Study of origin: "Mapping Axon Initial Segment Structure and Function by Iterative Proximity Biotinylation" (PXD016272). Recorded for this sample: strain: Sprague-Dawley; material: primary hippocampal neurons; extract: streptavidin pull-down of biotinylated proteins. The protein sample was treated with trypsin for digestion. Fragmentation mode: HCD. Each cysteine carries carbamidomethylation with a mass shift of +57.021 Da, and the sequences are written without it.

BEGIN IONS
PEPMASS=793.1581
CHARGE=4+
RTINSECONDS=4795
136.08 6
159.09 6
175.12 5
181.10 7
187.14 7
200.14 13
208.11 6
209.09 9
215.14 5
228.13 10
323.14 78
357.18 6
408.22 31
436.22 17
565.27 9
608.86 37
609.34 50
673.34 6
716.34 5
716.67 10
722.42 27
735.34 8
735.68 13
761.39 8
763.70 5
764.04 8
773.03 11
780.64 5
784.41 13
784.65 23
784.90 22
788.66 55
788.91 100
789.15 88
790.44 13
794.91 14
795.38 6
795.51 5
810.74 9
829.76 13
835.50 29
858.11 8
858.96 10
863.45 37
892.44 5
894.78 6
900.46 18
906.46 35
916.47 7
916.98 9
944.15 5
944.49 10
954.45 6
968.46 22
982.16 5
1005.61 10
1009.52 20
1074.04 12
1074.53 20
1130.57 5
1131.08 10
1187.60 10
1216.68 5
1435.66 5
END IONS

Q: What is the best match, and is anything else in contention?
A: QPNLETINLEWDHPEHPNGILIGYTLR
How sure: 0.99

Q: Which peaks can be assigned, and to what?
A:
- imm. Y, 136.08
- imm. W, 159.09
- y1, 175.12
- internal TI-CO, 187.14
- internal NL-CO, 200.14
- b2-H2O, 208.11
- b2-NH3, 209.09
- internal TI, 215.14
- internal NL, 228.13
- b3-NH3, 323.14
- internal NLE, 357.18
- b4-NH3, 436.22
- b5-NH3, 565.27
- y11(2+), 608.86
- y5, 609.34
- y17(3+), 673.34
- y6, 722.42
- precursor-H2O(4+), 788.66
- precursor-NH3(4+), 788.91
- precursor-NH3(4+) 13C, 789.15
- y14(2+), 790.44
- y21(3+), 829.76
- y7, 835.50
- y15(2+), 858.96
- y22(3+), 863.45
- b8-H2O, 892.44
- y23(3+), 906.46
- y16(2+), 916.47
- y16(2+) 13C, 916.98
- y24(3+), 944.15
- y24(3+) 13C, 944.49
- b16-H2O(2+), 968.46
- y25(3+), 982.16
- y9, 1005.61
- y17(2+), 1009.52
- y18(2+), 1074.04
- y18(2+) 13C, 1074.53
- y19(2+), 1130.57
- y19(2+) 13C, 1131.08
- y20(2+), 1187.60